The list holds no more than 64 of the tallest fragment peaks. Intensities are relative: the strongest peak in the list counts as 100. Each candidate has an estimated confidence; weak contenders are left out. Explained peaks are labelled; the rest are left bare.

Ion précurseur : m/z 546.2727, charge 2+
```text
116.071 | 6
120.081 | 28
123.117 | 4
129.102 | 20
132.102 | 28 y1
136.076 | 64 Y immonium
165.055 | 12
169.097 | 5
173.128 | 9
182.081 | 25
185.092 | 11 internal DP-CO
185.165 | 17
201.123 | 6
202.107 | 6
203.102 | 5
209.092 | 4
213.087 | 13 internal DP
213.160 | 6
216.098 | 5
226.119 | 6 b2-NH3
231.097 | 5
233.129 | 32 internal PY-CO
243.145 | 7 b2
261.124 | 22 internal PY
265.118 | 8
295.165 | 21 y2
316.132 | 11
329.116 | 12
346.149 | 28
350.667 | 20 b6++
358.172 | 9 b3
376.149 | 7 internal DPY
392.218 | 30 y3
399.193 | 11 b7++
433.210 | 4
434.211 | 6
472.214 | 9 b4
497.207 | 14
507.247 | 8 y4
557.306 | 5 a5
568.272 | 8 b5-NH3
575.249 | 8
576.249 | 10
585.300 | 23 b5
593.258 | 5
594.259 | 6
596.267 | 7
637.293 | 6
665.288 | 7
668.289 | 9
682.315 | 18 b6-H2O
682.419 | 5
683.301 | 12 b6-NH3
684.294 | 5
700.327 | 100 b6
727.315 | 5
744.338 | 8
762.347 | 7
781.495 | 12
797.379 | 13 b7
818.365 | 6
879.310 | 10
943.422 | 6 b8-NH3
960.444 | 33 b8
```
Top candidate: NKDNIDPYI (very strong)
Mods: none
Calculated monoisotopic mass: 1090.5295 Da
Precursor error: +1.2 ppm
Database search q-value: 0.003
Measured neutral mass: 1090.531 Da

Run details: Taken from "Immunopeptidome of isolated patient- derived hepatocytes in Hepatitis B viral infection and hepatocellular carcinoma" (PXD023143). Material from Homo sapiens was analysed. The peptides were analyzed without enzymatic digestion. How were the spectra acquired? On Orbitrap Fusion Lumos, using HCD.